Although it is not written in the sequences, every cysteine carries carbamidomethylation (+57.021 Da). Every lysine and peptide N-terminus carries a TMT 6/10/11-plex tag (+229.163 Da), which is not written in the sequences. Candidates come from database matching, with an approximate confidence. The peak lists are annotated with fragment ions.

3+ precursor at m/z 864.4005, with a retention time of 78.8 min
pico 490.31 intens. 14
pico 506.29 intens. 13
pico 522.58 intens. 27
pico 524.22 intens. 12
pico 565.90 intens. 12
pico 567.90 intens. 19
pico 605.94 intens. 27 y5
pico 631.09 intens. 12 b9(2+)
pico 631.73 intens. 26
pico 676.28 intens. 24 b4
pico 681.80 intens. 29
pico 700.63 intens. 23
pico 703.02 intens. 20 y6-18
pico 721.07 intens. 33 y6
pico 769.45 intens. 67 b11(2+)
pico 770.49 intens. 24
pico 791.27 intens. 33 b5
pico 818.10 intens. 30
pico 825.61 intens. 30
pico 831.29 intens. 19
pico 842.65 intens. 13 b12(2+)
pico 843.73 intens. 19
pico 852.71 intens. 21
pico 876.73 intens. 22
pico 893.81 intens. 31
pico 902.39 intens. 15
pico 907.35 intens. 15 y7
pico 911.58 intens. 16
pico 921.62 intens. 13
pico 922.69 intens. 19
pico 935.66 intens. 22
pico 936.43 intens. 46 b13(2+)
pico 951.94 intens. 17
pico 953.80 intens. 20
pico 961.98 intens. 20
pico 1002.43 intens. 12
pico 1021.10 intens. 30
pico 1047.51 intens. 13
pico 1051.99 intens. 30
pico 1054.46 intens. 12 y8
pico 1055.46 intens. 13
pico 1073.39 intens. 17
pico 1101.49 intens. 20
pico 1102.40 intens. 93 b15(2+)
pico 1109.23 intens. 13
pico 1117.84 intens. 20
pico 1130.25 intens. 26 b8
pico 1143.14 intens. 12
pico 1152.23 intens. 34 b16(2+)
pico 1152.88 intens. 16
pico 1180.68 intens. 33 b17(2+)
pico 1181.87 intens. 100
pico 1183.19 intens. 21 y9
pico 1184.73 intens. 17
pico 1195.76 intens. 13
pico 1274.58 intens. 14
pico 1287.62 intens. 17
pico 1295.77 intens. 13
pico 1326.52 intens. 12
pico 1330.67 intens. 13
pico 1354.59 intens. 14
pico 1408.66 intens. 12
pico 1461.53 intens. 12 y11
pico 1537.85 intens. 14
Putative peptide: EFGIDPQNMFEFWDW(diox)VGGR
Conf.: leaning, 80%
Competing matches: EFGIDPQNMFEFW(diox)DWVGGR - doubtful, 5%
Same sequence; the site is what is uncertain.
Taxon: Homo sapiens
Neutral mass: 2590.180 Da

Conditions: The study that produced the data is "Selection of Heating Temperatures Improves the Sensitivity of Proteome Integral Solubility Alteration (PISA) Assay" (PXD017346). The material is from Homo sapiens. Recorded for this sample: material: cell line lysate. Digestion enzyme: trypsin. The measurements used Orbitrap Fusion as the mass spectrometer and CID for fragmentation. Low-resolution MS/MS; allow 0.5 m/z on fragment masses.